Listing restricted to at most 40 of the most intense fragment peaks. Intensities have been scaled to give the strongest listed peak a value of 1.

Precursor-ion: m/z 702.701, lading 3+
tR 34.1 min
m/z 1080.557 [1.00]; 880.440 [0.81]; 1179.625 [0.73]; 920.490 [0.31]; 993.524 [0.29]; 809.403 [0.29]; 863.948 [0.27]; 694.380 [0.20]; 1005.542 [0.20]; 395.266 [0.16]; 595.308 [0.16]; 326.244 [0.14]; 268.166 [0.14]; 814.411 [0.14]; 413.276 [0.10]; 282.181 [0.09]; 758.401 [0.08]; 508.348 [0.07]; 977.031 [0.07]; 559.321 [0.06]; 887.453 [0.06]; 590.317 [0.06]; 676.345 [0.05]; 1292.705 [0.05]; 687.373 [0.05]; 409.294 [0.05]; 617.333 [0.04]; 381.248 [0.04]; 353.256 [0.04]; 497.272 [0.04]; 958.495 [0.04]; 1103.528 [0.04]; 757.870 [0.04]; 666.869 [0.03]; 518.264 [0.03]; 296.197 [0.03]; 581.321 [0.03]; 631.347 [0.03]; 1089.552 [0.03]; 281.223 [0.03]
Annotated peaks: 559.321: y5, 687.373: y6, 758.401: y7, 887.453: y8, 958.495: y9, 595.308: y11-17(2+)
Match: APEPPPTPLTFAEAQAELAR
Confidence: 90%
Close rivals: -
Intensity explained: 7%
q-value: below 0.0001
Protein match: General secretory system II protein E, N-terminal domain protein (MXAN_4436, Q1D416)
Taxon: Myxococcus xanthus
Order not shown by the fragments: A1-F11, A16-R20
Probable co-eluting peptide: LLVSIADVGEYVK (2+, m/z 703.40): 326.244: b3, 413.276: b4, 809.403: y7, 880.440: y8, 993.524: y9, 1080.557: y10, 1179.625: y11, 1292.705: y12

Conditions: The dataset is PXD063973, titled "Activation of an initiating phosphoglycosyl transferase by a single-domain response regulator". Sample organism: Myxococcus xanthus DK 1622. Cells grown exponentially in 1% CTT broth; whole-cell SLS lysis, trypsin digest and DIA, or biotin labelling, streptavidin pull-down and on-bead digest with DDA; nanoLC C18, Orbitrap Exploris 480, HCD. The sample: strain: DK1622 background; material: cells. Protease: trypsin. Mass spectrometer Orbitrap Exploris 480, fragmentation HCD.